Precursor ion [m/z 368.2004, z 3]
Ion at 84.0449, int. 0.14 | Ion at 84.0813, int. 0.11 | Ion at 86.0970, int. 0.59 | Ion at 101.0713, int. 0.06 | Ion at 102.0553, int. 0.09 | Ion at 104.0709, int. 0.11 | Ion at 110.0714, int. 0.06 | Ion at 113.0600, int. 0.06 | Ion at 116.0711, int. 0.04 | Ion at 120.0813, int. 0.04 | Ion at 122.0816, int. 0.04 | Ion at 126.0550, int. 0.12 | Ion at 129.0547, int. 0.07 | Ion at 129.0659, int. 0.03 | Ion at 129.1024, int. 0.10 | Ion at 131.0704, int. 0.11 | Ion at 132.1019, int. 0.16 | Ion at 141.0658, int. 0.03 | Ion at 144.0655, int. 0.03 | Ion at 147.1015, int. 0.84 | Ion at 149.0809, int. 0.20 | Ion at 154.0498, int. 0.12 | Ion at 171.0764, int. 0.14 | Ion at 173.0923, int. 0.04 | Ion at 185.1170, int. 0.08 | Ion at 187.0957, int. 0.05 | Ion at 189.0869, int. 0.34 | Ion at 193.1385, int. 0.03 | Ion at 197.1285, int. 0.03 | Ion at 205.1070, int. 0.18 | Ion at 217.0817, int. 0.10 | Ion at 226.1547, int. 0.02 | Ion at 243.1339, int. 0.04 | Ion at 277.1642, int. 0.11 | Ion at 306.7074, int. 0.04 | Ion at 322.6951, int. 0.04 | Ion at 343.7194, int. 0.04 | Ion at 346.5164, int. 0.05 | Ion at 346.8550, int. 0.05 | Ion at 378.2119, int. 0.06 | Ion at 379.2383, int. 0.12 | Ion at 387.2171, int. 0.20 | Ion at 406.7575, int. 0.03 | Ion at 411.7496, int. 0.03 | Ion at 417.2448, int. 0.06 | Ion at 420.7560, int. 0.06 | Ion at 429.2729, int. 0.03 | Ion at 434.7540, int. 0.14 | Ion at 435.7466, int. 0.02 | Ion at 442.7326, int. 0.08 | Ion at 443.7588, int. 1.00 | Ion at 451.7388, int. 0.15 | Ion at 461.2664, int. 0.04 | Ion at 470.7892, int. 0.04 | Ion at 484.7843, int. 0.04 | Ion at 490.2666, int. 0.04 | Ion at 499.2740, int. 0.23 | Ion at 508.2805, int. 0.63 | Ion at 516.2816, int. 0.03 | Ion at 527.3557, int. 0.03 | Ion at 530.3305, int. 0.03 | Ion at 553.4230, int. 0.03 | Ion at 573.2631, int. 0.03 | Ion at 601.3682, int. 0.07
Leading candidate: SEERALREL
Certainty: firm
Modified residues: none
Elemental formula: C45H79N15O17
Calculated mass: 1101.5778 Da
Bonds covered: 7 of 8
Taxon: Homo sapiens
Annotated peaks: imm. E-H2O at 84.0449 | imm. L/I at 86.0970 | imm. E at 102.0553 | y1 at 132.1019 | a2 at 189.0869 | b2 at 217.0817 | y2-H2O at 243.1339 | y6^2 at 379.2383 | y3 at 417.2448 | y7-H2O^2 at 434.7540 | y7^2 at 443.7588 | y8-H2O^2 at 499.2740 | y8^2 at 508.2805 | y4 at 530.3305 | b5 at 573.2631 | y5 at 601.3682

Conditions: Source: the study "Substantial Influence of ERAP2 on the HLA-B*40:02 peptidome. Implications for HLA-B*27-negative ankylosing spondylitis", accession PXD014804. The sample was taken from Homo sapiens. Sample details: strain: HMy2.C1R transfected with HLA-B*40:02; material: B lymphoblastoid cells; extract: HLA class I-bound peptides (W6/32 immunoaffinity, acid elution). Enzyme: none (no digestion step). For these measurements the instrument was Q Exactive and fragmentation was done by HCD.